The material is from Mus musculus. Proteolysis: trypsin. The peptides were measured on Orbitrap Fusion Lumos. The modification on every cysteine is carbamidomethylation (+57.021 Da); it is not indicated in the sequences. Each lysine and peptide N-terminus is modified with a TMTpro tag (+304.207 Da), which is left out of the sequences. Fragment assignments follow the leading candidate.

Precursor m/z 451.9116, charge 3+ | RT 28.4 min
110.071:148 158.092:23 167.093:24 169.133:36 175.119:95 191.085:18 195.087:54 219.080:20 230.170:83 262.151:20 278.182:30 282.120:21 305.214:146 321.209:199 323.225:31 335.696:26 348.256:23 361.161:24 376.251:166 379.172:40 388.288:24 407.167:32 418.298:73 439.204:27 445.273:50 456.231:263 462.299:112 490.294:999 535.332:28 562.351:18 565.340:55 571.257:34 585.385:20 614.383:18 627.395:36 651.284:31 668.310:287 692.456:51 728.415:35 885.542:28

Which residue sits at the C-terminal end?
Arginine, i.e. R.

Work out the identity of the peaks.
- 110.071: immonium H
- 158.092: y1-NH3
- 167.093: internal GH-CO
- 175.119: y1
- 195.087: internal GH
- 262.151: y2
- 282.120: internal GHS
- 305.214: whole tag
- 348.256: a1
- 376.251: b1
- 407.167: internal PDGH
- 439.204: y4-NH3
- 456.231: y4
- 462.299: a2
- 490.294: b2
- 571.257: y5
- 651.284: y6-NH3
- 668.310: y6

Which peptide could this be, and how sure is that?
ANPVPDGHSR (very high)

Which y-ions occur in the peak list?
y1, y2, y4, y5 and y6.

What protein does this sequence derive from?
Endothelin-converting enzyme 1 (Ece1, Q4PZA2), residues 135 to 144.

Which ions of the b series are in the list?
b1 and b2.